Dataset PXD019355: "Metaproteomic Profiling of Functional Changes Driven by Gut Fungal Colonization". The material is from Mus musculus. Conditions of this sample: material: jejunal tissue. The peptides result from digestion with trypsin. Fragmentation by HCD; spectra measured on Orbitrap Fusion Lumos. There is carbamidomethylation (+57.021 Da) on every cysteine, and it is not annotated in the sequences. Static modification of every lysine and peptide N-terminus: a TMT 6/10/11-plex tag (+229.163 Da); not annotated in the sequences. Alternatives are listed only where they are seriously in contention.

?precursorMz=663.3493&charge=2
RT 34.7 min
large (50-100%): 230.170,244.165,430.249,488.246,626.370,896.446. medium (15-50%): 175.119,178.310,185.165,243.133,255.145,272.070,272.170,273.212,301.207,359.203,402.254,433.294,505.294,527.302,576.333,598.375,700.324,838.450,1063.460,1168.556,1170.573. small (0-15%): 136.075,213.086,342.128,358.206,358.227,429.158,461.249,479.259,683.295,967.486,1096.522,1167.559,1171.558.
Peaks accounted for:
y1 +R 175.119
y2 +P 272.170
y3 +S 359.203
y4 +E 488.246
y6 +PD 700.324
y8 +PV 896.446
b1 +A 301.207
b2 +E 430.249
b3 +P 527.302
b4 +V 626.370
b6 +PD 838.450
b7 +E 967.486
y2-NH3 255.145
y6-NH3 683.295
a1 273.212
a2 402.254
a4 598.375
int. PD 213.086
int. PDE 342.128
int. PDES 429.158
cleaved tag 230.170
Proposed sequence: AEPVPDESPR [secure]
Mods: only the fixed ones
Formula: C54[13C]4H93N14[15N]O20
Calculated mass: 1324.6826 Da
Explained intensity: 65%
Bond coverage: 8 of 9
Organism: Mus musculus
Residues the ladder does not order: P5-D6